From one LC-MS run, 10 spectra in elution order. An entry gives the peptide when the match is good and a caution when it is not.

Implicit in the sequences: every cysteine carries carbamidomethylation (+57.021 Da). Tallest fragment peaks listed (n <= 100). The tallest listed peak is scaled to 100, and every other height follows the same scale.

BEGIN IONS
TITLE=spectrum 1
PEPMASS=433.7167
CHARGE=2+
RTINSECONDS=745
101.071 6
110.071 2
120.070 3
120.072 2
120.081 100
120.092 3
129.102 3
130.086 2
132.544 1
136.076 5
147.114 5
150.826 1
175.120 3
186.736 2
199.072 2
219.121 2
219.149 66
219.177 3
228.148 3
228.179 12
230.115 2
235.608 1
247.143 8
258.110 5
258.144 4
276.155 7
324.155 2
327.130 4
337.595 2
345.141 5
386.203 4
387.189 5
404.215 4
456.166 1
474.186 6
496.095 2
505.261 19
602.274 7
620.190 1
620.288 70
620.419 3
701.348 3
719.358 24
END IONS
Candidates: no peptide assigned
Precursor neutral mass: 865.419 Da

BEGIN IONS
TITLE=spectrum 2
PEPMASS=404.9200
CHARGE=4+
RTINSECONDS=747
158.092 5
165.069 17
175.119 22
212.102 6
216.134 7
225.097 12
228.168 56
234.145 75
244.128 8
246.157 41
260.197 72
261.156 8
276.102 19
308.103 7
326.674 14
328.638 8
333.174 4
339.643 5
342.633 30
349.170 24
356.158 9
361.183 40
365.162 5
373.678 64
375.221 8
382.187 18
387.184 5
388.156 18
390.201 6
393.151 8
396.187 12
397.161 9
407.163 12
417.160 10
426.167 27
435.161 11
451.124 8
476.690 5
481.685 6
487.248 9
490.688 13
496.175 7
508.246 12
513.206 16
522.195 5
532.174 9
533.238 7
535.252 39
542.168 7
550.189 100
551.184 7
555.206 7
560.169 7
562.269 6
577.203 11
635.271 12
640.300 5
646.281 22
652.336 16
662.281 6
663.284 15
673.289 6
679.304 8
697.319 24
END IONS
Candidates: unidentified
Precursor neutral mass: 1615.651 Da

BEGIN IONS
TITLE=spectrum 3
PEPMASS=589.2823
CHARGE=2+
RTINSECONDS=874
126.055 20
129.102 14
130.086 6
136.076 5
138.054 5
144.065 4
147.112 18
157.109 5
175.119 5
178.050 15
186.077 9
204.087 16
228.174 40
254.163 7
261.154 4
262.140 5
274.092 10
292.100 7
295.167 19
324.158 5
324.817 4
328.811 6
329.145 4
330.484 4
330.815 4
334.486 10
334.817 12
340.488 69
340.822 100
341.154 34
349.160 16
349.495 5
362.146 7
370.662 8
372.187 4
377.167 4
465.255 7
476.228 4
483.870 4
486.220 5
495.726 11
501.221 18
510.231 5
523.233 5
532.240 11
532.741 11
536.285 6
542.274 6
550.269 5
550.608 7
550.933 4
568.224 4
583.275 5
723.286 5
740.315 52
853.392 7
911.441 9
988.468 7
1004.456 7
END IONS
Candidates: no reliable match
Precursor neutral mass: 1176.550 Da

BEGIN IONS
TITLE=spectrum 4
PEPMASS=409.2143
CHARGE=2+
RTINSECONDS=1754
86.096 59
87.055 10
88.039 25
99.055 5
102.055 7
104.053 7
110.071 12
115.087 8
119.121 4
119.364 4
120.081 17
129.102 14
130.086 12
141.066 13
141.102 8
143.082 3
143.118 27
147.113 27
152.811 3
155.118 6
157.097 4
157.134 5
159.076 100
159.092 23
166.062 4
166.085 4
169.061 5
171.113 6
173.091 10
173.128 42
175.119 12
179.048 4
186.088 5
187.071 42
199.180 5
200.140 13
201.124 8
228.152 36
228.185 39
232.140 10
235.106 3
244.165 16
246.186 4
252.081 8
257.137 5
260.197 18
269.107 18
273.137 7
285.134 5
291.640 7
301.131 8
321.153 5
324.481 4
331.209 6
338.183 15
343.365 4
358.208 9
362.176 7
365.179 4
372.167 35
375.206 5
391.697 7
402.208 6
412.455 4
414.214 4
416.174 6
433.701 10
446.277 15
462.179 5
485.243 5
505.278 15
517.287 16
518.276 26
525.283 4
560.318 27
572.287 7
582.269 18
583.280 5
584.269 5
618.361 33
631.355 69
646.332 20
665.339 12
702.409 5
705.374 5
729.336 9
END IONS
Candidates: {"DAANWLK": "85%"}
Elemental formula: C37H56N10O11
Precursor neutral mass: 816.414 Da
Identified fragments:
- a_2, 159.076
- y_5, 631.355
- immonium L/I, 86.096
- b_2, 187.071
- internal ANW, 372.167
- y_1, 147.113
- y_4, 560.318
- a_1, 88.039
- immonium W, 159.092
- y_2, 260.197
- y_3, 446.277
- y_1-18, 129.102
- y_1-17, 130.086
- immonium N, 87.055
- b_2-18, 169.061
- internal NWL, 414.214

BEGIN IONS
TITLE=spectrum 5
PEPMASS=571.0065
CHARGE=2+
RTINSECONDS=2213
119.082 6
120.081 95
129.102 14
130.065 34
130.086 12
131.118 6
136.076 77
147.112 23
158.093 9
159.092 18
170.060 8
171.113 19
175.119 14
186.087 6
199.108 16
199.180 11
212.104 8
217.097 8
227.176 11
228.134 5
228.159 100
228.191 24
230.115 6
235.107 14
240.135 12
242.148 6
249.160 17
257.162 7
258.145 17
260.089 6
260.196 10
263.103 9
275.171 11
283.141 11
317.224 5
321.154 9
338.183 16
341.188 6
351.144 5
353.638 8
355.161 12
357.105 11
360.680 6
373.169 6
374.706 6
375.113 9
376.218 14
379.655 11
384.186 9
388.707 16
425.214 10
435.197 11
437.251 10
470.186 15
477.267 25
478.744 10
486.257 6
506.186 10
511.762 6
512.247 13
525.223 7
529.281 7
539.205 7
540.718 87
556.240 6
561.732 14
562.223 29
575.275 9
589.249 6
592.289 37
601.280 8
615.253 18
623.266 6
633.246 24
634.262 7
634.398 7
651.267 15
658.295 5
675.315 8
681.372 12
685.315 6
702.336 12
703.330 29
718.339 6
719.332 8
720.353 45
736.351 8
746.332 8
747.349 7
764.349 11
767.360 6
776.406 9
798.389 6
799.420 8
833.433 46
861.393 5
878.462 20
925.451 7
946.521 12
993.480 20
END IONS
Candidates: none found
Precursor neutral mass: 1139.998 Da

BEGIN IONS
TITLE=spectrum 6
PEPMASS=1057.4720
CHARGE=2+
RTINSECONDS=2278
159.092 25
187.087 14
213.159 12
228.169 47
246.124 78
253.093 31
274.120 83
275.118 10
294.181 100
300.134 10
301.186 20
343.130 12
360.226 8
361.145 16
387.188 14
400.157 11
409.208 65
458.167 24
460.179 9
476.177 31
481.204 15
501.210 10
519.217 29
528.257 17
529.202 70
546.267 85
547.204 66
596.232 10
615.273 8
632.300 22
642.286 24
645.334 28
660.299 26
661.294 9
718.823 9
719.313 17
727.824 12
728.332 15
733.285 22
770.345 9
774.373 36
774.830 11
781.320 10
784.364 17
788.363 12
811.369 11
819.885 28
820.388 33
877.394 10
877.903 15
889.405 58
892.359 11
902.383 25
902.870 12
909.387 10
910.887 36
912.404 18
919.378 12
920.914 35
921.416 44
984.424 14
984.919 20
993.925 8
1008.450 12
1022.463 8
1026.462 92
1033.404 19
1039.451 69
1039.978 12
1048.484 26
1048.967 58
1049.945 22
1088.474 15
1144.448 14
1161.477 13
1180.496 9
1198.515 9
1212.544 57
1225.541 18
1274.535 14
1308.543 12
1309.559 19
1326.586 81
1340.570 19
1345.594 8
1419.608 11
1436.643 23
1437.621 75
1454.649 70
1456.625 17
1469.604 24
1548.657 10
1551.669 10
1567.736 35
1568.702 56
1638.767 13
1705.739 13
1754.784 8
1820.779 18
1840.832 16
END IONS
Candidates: no reliable match
Precursor neutral mass: 2112.929 Da

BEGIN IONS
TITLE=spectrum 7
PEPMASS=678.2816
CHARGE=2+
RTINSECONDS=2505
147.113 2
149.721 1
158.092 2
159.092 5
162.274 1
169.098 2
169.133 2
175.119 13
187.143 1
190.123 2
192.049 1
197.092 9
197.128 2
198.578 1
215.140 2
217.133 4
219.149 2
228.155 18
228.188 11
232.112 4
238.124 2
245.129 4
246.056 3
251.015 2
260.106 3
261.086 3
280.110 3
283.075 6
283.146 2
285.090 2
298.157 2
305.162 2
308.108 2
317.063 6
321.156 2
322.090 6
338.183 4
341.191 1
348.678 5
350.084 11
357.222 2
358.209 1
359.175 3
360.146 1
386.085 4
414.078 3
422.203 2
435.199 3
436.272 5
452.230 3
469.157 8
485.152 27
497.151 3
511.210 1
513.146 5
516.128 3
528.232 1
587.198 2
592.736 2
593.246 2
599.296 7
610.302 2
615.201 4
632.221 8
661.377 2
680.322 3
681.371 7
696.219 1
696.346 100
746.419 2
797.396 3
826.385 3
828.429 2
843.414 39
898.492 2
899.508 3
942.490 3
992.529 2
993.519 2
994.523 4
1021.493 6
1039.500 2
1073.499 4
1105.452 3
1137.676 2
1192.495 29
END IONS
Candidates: no confident match
Precursor neutral mass: 1354.549 Da

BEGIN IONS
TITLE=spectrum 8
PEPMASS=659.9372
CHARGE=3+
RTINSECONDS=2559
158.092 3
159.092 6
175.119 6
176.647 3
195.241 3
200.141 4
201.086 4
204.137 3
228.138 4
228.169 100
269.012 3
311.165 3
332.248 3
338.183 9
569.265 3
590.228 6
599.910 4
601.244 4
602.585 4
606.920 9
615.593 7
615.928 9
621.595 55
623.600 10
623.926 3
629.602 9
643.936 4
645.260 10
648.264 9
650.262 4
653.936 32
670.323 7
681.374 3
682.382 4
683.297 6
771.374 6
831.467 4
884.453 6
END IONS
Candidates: none found
Precursor neutral mass: 1976.790 Da

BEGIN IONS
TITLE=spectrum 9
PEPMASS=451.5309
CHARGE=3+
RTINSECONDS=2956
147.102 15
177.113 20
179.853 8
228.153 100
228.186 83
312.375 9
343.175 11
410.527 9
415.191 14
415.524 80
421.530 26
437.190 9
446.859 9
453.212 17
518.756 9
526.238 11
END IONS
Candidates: none found
Precursor neutral mass: 1351.571 Da

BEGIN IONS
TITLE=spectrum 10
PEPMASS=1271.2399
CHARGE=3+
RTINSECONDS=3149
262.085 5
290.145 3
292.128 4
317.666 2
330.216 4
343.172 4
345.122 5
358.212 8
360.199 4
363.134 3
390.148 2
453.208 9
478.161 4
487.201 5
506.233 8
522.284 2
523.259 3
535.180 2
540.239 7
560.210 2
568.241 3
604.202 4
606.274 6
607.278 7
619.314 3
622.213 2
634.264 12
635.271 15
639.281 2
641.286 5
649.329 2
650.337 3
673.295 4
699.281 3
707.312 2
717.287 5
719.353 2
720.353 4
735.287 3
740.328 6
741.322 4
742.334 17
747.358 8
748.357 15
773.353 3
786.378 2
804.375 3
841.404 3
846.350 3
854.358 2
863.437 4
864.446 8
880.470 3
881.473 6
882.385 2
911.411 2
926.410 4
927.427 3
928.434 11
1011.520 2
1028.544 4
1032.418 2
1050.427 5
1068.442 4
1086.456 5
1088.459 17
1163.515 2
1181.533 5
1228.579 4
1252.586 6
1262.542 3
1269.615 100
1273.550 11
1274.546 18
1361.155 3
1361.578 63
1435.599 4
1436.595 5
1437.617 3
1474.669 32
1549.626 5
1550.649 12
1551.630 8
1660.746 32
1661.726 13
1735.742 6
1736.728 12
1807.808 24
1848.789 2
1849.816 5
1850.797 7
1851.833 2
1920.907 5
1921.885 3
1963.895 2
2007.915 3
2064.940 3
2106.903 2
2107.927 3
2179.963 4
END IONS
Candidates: none found
Precursor neutral mass: 3810.698 Da
Seems to contain ions of: CTTDGSLFWISWCSVTTSYDR, charge 2, m/z 1271.56; its peaks: b_2 262.085, y_2 290.145, b_3 363.134, y_3 453.208, b_4 478.161, b_5 535.180, y_4 540.239, b_6 622.213, y_5 641.286, y_6 742.334, y_7 841.404, y_8 928.434, b_9 1068.442, b_10 1181.533, y_10 1274.546, y_11 1361.578, y_12 1474.669, y_13 1660.746, y_14 1807.808, y_15 1920.907, y_16 2007.915, y_17 2064.940, y_18 2179.963

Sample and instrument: Species sampled: Equus caballus. The proteins underwent trypsin digestion. Run on Q Exactive HF, fragmented with HCD.